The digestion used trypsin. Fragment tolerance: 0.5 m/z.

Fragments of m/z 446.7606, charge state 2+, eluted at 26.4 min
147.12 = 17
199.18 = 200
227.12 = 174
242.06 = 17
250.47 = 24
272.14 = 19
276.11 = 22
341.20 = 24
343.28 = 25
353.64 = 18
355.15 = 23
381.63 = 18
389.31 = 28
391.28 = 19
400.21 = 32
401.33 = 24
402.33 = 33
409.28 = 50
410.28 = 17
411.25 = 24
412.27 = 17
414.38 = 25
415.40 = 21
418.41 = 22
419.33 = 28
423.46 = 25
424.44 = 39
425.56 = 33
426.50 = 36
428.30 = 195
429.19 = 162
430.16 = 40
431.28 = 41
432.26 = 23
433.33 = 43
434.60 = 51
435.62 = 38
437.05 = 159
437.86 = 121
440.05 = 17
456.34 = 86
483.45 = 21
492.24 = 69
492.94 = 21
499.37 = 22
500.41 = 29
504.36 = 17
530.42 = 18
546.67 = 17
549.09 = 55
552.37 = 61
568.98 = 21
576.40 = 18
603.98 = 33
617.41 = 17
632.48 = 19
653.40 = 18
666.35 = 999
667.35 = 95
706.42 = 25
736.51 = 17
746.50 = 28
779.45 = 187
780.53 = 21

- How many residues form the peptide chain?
  7 amino acid residues.

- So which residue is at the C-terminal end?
  Lysine, symbol K.

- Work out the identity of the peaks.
  276.11 = y2; 389.31 = y3; 552.37 = y4; 666.35 = y5; 779.45 = y6; 227.12 = b2; 341.20 = b3; 746.50 = b6; 199.18 = a2; 667.35 = y5 isotope; 780.53 = y6 isotope

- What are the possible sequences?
  ILNYLEK
Est. probability: 99%
Alternative assignments: none

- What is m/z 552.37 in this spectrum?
  m/z 552.37 is assigned as y4, that is, the last 4 residues (YLEK), charge 1+.

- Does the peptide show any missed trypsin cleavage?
  Count: 0.